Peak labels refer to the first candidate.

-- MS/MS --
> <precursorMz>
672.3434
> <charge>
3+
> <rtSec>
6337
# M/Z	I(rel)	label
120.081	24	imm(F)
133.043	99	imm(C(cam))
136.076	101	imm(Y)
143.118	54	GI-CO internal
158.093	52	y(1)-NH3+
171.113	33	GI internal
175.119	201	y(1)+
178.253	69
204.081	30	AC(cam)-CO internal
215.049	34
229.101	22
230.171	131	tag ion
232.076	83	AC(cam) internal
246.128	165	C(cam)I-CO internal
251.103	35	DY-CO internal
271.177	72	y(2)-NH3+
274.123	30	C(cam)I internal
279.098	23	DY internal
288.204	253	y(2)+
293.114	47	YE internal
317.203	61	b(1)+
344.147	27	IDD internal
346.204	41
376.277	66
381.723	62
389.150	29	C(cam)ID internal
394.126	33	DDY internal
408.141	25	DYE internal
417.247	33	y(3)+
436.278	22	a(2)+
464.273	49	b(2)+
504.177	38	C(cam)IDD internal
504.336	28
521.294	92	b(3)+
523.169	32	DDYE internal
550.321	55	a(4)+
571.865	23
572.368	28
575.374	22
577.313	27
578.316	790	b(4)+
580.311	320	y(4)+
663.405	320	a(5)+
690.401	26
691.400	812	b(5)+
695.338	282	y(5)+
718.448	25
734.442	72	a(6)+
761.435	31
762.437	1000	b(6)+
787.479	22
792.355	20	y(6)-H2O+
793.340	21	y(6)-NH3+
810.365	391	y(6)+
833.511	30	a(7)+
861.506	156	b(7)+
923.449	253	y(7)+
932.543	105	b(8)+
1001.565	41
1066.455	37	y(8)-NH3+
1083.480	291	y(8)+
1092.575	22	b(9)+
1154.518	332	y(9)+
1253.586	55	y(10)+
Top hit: (tmt)-SFGGIAVAC(cam)IDDYELR (confident)
Modifications: a TMT 6/10/11-plex tag on the N-terminus and carbamidomethylation on C9 | Molecular formula: C86[13C]4H140N21[15N]O28S | Monoisotopic mass: 2014.0033 Da | Error: +2.5 ppm | Share of listed intensity explained: 93% | Cleavages seen: 15 of 15 | Precursor neutral mass: 2014.008 Da | Order taken from the database: none

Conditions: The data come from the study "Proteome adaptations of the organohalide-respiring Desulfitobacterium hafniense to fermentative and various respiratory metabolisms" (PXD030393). Sample: Desulfitobacterium hafniense DCB-2. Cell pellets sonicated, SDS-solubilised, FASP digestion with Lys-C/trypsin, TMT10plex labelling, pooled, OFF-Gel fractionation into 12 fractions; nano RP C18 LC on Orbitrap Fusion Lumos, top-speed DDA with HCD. Conditions of this sample: strain: DCB-2; material: cells; extract: OFF-Gel peptide fraction; fraction: 01. Protease: trypsin. Fragmentation by HCD; spectra measured on Orbitrap Fusion Lumos.